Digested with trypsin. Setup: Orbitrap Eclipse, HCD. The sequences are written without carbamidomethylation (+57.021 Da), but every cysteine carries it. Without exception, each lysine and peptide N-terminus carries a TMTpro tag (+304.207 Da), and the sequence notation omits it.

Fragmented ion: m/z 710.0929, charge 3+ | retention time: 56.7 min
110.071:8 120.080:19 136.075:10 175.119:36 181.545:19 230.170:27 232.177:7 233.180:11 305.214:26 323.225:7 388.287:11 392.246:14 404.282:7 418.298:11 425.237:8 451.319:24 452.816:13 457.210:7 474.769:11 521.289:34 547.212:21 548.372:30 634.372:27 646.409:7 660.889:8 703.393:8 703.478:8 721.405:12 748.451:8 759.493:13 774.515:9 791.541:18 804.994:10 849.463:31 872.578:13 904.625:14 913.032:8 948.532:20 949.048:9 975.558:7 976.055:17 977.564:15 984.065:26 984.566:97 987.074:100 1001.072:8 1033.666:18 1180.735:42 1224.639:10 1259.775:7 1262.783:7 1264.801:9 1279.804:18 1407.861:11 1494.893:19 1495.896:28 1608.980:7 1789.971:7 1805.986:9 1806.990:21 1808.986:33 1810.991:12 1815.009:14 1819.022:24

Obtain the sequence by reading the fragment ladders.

Precursor m/z = 710.0929, charge = 3+, neutral mass = 2127.257 Da.

y ions: C-terminus first, starting mass water plus a proton (19.018):
y1 175.119: +156.101 = R
y? 791.541: +616.422 = a stretch of undetermined residues
y? 904.625: +113.084 = L/I
y? 1033.666: +129.041 = E
y? 1180.735: +147.069 = F
y? 1279.804: +99.069 = V
y? 1407.861: +128.057 = Q
y? 1494.893: +87.032 = S
What is left from the last y ion to MH+: 633.37 = a stretch of undetermined residues

Reading the b ions from the N-terminus, with a proton (1.007) as the start:
b1 392.246: +391.239 = S with the terminal +304.21
b2 521.289: +129.043 = E
b3 634.372: +113.083 = L/I
b4 721.405: +87.033 = S
b5 849.463: +128.058 = Q
b6 948.532: +99.069 = V
b8 1224.639: +276.107 = a gap consistent with E + F

Reading, N- to C-terminus: SELSQVFEL[616.422 Da]R (unresolved stretches are given as masses). Each L may be isoleucine.

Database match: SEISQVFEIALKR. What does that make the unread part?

616.422: ALK(+304.21), 616.423 by calculation
The whole peptide comes to 2127.255 Da, against 2127.257 measured.

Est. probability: 99%
Explained peaks: 1180.735 is y7, 175.119 is y1, 521.289 is b2, 849.463 is b5, 1495.896 is y10 M+1, 634.372 is b3, 305.214 is cleaved tag, 948.532 is b6, 1494.893 is y10, 120.080 is imm(F), 791.541 is y4, 1279.804 is y8, 1033.666 is y6, 904.625 is y5, 392.246 is b1, 452.816 is y5^2+, 721.405 is b4, 1407.861 is y9, 1224.639 is b8, 774.515 is y4-NH3, 703.393 is b4-H2O, 703.478 is y3-NH3, 1262.783 is y8-NH3